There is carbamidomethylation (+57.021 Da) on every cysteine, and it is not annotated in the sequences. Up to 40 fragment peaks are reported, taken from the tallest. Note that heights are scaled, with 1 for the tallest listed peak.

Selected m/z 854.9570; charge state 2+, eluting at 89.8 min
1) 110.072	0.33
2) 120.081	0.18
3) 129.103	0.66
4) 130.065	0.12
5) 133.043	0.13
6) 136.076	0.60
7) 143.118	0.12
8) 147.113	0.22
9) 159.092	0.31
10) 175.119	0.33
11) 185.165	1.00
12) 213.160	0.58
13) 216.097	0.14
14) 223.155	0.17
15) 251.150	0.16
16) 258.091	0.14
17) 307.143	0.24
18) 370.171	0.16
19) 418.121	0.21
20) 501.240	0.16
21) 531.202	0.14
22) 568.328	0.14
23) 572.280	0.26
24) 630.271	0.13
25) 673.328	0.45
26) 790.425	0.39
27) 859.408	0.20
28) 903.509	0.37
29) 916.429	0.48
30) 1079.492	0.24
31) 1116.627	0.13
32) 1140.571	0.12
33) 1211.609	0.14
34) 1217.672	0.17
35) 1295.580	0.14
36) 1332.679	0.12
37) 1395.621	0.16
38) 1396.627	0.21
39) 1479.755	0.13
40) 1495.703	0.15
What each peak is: 120.08 imm F, 133.04 imm C(cam), 175.12 y1, 790.43 y7, 903.51 y8, 1116.63 y10, 1217.67 y11, 1332.68 y12, 1479.76 y13
Possible peptides:
  KTFDTNVIGLCIATR (confidence 99%)
PTMs: only the fixed ones
Chemical formula: C74H125N21O23S
Monoisotopic mass: 1707.8978 Da
Precursor mass error: +1.0 ppm
Intensity explained: 19%
From protein: Uncharacterized protein (GEV33_007697, A0A8J6LAU3)
Species: Tenebrio molitor
Observed mass: 1707.899 Da
Stretches of unproven order: K1-T2, N6-V7, G9-T14

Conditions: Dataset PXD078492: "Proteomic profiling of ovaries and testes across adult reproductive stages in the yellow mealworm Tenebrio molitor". Sample: Tenebrio molitor. Gonad proteins digested to peptides; EASY-nLC 1200 with C18 trap and 15 cm analytical column, 120-min gradient, Q Exactive HF, data-dependent acquisition. Conditions of this sample: material: ovary; time: 1 days post-eclosion. Digested with trypsin. Instrument and fragmentation method: Q Exactive HF, HCD.